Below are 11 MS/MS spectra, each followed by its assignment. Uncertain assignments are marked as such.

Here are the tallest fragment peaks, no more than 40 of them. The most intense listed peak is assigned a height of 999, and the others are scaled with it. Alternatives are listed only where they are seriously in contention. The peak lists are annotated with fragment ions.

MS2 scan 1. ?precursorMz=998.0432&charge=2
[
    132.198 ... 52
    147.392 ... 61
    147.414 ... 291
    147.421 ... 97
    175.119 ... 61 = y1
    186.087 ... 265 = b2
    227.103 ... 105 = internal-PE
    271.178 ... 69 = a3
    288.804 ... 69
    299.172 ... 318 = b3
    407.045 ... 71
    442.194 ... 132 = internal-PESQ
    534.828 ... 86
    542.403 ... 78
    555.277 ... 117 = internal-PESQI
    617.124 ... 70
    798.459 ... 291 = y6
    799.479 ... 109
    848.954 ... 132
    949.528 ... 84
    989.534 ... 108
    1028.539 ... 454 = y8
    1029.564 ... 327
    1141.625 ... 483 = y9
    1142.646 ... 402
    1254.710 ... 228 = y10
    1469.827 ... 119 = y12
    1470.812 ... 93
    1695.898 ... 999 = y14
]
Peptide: QGIPESQIITEPYLHLR at M+1, high

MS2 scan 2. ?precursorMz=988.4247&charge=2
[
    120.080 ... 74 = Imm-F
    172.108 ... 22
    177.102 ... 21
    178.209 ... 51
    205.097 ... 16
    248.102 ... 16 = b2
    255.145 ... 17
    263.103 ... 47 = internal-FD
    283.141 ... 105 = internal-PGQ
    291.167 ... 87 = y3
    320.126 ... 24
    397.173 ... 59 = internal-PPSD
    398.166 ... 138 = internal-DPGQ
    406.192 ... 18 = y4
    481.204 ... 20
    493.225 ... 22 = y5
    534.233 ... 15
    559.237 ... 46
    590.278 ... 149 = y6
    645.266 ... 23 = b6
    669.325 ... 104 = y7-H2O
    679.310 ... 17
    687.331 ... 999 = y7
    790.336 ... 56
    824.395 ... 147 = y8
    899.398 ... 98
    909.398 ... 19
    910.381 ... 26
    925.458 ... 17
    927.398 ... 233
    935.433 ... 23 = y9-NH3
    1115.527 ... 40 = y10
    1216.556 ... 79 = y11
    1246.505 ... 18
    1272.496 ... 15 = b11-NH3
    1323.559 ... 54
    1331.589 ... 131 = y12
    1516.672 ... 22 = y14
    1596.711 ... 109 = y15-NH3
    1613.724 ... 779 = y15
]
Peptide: [Carbamyl]-GFDPGQDTYQHPPSDGSK, medium

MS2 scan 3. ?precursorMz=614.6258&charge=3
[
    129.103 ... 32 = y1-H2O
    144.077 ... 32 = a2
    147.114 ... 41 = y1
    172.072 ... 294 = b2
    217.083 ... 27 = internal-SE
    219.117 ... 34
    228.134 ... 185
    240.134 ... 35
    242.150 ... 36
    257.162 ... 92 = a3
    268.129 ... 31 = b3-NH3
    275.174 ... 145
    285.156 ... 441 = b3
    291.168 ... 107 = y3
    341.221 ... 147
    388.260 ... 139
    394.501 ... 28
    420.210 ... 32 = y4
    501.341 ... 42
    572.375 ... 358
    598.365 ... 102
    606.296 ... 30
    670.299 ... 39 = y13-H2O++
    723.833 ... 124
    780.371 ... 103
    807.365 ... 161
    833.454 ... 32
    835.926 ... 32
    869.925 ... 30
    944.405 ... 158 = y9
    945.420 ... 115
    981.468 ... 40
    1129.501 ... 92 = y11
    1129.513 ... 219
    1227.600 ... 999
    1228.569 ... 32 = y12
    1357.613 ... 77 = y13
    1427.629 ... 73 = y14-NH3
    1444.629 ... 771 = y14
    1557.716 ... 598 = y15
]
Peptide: NGLISEVGQHSN[Deamidated]NAEGSK, low; or NGLISEVGQHSNN[Deamidated]AEGSK, low

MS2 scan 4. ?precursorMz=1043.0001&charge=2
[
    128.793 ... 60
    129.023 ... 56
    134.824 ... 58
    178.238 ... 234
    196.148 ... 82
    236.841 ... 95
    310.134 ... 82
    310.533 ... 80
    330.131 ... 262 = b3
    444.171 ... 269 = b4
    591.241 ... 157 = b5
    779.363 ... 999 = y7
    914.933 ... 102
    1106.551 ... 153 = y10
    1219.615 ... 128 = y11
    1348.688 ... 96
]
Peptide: [Formyl]-TAENFFQLAQKPEGEGYK, low

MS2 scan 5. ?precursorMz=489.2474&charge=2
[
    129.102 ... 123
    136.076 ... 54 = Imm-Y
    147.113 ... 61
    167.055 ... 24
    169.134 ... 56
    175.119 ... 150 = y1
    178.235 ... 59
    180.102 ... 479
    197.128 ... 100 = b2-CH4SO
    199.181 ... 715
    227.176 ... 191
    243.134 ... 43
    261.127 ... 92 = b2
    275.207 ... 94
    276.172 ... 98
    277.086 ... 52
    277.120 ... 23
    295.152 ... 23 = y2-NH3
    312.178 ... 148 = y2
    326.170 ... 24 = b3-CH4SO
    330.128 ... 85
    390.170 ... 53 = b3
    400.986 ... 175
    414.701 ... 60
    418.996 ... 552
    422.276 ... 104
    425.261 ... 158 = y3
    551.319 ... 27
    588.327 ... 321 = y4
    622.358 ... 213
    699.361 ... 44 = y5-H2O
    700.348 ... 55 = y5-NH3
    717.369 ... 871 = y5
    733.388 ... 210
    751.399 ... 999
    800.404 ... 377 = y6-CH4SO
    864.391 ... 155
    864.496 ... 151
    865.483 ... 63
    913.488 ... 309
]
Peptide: LM[Oxidation]EYIHR, high

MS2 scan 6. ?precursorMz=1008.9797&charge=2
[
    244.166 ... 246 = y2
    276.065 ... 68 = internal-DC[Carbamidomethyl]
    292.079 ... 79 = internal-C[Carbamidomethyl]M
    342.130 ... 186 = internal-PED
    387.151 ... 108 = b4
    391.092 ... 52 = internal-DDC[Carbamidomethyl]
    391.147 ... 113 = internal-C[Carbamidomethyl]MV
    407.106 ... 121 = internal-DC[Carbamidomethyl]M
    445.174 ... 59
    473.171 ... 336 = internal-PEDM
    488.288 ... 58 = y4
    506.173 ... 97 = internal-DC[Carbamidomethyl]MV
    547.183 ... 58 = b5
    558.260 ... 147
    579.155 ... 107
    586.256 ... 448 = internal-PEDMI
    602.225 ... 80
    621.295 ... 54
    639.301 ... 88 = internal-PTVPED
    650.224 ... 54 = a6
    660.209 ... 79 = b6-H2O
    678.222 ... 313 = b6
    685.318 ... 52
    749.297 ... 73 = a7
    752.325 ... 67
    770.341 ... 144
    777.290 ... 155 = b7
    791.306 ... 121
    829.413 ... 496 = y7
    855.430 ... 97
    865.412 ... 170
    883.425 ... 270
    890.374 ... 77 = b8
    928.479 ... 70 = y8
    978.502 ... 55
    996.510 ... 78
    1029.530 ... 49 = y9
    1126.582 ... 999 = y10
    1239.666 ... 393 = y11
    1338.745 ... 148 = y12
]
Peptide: VGDDC[Carbamidomethyl]MVLPTVPEDMIPK at M+1, high

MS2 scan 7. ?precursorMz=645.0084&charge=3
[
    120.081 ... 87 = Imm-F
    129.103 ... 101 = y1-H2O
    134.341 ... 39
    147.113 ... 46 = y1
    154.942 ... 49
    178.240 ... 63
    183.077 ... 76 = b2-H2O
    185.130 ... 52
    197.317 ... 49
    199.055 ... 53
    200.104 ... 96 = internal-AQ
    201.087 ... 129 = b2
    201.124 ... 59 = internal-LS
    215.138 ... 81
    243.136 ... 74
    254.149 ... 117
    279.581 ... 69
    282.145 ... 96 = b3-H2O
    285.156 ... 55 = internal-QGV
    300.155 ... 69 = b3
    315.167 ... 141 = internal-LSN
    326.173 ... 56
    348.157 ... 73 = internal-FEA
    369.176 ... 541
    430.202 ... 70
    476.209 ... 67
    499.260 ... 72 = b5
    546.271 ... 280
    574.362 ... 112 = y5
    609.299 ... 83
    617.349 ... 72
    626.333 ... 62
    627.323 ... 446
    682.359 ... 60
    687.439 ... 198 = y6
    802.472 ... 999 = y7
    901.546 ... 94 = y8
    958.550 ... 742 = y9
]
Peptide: EAVAQFEAQGVDLSNIIK at M+1, high

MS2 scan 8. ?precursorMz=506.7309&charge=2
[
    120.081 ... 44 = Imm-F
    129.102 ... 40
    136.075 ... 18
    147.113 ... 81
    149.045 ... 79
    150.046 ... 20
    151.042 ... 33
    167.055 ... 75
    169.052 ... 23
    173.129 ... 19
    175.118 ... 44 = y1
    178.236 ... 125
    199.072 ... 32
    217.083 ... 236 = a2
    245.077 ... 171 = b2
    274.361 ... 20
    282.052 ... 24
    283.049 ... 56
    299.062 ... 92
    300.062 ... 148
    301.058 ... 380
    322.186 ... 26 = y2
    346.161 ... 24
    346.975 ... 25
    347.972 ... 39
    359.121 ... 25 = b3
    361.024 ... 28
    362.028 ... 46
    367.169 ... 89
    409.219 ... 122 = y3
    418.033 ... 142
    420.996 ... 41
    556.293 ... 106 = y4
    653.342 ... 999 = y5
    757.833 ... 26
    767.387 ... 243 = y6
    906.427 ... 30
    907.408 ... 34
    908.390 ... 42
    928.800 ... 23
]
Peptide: DENPFSFR at M+1, high

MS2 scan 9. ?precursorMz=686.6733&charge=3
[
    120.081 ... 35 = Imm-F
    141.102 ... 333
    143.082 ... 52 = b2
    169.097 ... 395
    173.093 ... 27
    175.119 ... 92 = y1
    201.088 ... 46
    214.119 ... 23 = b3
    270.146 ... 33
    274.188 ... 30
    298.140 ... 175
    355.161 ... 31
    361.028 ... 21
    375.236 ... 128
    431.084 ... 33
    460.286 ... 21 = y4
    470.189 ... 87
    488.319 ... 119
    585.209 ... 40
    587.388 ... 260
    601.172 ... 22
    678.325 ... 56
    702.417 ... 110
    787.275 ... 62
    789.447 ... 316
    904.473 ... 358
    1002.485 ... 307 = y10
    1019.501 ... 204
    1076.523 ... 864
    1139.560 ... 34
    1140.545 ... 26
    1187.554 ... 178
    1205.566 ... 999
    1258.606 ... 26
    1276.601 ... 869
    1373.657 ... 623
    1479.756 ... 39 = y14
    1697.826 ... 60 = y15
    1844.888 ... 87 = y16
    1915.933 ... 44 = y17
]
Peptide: AAAFW[Dioxidation]LNLHPSGEGDLATR, low

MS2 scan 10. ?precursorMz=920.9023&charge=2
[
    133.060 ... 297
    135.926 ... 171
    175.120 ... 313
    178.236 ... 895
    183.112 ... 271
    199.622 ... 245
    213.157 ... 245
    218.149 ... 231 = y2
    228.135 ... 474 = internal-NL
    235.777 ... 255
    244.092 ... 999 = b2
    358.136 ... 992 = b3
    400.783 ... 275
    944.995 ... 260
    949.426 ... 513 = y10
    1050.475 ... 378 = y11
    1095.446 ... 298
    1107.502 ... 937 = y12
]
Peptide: DQNLDFGTGSGDTANEAK at M+1, fairly high

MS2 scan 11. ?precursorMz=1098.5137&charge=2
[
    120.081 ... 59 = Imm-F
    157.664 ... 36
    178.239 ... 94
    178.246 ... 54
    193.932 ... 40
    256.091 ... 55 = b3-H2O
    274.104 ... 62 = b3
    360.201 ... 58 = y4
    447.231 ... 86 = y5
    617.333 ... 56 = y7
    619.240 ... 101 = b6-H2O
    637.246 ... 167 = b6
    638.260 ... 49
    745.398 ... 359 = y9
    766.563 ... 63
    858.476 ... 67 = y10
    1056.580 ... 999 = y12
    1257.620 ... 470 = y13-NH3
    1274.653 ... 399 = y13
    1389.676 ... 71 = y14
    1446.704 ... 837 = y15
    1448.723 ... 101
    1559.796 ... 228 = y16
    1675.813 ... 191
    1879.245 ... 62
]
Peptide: ASDFTDIGDW[Dioxidation]PTLGAAVSGGAR, fairly high

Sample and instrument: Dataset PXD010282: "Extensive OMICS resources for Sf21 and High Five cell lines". Species listed for the study: Spodoptera frugiperda and Trichoplusia ni. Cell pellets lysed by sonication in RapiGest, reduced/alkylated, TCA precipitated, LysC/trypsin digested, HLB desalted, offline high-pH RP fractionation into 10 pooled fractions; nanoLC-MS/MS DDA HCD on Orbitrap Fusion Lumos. Protease for the digest: trypsin. Where isotope peaks gave a fragment's charge, it was converted to its singly charged m/z.